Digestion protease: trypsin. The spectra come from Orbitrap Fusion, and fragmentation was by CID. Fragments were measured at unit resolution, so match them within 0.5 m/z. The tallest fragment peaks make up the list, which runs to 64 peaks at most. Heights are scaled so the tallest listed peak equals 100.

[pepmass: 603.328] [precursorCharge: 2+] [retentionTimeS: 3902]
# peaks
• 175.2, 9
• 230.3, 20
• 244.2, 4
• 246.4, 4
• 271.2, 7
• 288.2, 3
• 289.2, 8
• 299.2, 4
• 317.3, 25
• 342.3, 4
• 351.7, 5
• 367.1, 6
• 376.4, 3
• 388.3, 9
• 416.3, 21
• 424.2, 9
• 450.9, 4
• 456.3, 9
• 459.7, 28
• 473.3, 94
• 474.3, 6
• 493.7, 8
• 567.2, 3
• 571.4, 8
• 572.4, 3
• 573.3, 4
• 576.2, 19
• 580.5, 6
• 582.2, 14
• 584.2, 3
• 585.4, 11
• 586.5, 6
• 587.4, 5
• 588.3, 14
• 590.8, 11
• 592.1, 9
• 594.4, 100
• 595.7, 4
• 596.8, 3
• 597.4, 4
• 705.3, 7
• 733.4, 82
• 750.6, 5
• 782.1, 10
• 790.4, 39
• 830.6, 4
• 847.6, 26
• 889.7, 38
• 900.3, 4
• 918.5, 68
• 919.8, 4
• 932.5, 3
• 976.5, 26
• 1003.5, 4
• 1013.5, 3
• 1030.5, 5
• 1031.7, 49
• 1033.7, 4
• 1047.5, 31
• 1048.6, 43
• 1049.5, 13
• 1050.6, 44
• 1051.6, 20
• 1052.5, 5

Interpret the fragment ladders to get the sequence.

At charge 2+, a precursor m/z of 603.328 gives a neutral mass of 1204.641 Da.

The y series is read from the C-terminus and starts from water plus a proton (19.018):
y1 175.2: +156.2 = R
y2 288.2: +113.0 = L/I
y? 733.4: +445.2 = unidentified residues
y? 790.4: +57.0 = G
y? 889.7: +99.3 = V
The gap from the last y ion to the whole peptide (MH+) is 315.9, which corresponds to S with the terminal +229.16

b series, read from the N-terminus, beginning at a proton (1.007):
b1 317.3: +316.3 = S with the terminal +229.16
b2 416.3: +99.0 = V
b? 847.6: +431.3 = unidentified residues
b? 918.5: +70.9 = A
b? 1031.7: +113.2 = L/I
What is left from the last b ion to MH+ less water: 155.9 = R

Given the precursor mass, the b ion at 847.6 and the y ion at 733.4 break bonds that are 374.3 apart: unidentified residues

Result: (tmt)-SVG<gap 374.3>ALR, incomplete where a mass is shown. Each L may be isoleucine.

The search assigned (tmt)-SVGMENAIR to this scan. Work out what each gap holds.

374.3: MEN, 374.126 by calculation
The peptide's calculated mass is 1204.644 Da.

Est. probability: 99%
Fragment assignments: y1 175.2, y2-NH3 271.2, y2 288.2, a1 289.2, b1 317.3, y3-NH3 342.3, a2 388.3, b2 416.3, y4-NH3 or b3-NH3 456.3, y4 or b3 473.3, y5-NH3 585.4, prec-H2O++ 594.4, y6 733.4, y7 790.4, b6 847.6, y8 889.7, b7 918.5, b8-H2O 1013.5, b8 1031.7